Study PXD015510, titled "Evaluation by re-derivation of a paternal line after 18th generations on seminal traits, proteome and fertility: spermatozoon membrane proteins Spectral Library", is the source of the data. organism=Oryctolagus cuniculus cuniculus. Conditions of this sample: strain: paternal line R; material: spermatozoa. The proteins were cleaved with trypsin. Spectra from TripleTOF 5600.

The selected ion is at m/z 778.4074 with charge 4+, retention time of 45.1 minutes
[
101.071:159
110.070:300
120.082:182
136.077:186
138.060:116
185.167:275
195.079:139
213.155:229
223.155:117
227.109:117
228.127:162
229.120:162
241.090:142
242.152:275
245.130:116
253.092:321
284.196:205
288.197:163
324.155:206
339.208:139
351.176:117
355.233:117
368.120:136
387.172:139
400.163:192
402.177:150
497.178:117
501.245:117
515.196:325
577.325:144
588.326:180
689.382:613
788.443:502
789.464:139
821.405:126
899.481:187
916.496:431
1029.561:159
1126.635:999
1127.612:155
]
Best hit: VLAAVVFDHDFKNDQDGLPLQVTYHLR (probable)
Modifications: none
Bonds covered: 7 of 26
Order not fixed by the main ion series: V1-A3, V5-L18, P19-L20, Y24-R27
Fragment annotation:
y4+: 588.326
y5+ +T: 689.382
y6+ +V: 788.443
y7+ +Q: 916.496
y9+ +PL: 1126.635
b3+ +VLA: 284.196
b4+ +A: 355.233
y7-NH3+: 899.481
a2+: 185.167
internal DH: 253.092
internal DHD: 368.120
internal FDH: 400.163
internal TYH: 402.177
internal VTYH: 501.245
imm. Q: 101.071
imm. H: 110.070
imm. F: 120.082
imm. Y: 136.077